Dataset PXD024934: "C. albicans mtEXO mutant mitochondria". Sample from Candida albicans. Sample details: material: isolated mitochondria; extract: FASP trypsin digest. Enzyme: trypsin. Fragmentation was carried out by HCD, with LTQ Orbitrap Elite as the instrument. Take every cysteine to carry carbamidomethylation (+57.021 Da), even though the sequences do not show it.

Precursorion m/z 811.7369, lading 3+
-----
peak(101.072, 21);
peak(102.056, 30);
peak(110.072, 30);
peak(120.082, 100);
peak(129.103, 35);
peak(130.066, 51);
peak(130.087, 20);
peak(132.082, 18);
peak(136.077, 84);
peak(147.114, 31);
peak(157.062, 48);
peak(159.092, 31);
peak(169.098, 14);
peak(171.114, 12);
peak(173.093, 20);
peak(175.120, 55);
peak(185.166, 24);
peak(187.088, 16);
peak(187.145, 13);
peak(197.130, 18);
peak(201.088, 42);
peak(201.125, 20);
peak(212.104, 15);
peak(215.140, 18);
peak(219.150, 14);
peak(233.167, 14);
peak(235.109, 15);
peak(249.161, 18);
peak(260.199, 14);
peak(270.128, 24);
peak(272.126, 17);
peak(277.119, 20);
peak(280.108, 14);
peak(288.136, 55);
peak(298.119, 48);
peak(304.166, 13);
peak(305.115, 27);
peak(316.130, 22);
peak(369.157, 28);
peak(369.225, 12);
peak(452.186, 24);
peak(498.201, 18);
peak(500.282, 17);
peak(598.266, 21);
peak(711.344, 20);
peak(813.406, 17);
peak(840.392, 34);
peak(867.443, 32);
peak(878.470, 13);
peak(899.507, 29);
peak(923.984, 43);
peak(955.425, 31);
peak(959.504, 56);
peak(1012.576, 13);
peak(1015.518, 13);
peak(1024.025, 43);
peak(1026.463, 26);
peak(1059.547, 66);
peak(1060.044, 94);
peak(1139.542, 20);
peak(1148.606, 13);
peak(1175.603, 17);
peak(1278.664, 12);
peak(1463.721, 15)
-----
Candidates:
1. EWAEALNRPVQIADELYMER | 0.99
Calculated mass: 2432.1794 Da | Error: +3.9 ppm | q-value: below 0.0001 | Source protein: DNA-directed RNA polymerase (RPO41, A0A1D8PCA4) | Protein's organism: Candida albicans | Neutral mass: 2432.189 Da | Order not fixed by the main ion series: E1-W2, N7-R8, P9-Q11, Y17-M18
Marked peaks: [(1060.044, "y18(2+)+i"), (136.077, "imm Y"), (1059.547, "y18(2+)"), (959.504, "y16(2+)"), (288.136, "a2"), (175.120, "y1"), (298.119, "b2-H2O"), (923.984, "y15(2+)"), (1024.025, "y17(2+)"), (201.088, "internal AE"), (840.392, "y6"), (867.443, "y14(2+)"), (159.092, "imm W"), (955.425, "y7"), (102.056, "a1"), (369.157, "b3-H2O"), (1026.463, "y8"), (316.130, "b2"), (101.072, "imm Q"), (598.266, "y4"), (711.344, "y5"), (173.093, "internal AE-CO"), (1139.542, "y9"), (197.130, "internal PV"), (498.201, "b4-H2O"), (272.126, "internal AEA"), (1463.721, "y12"), (1148.606, "b10-H2O"), (304.166, "y2"), (1015.518, "y17-NH3(2+)")]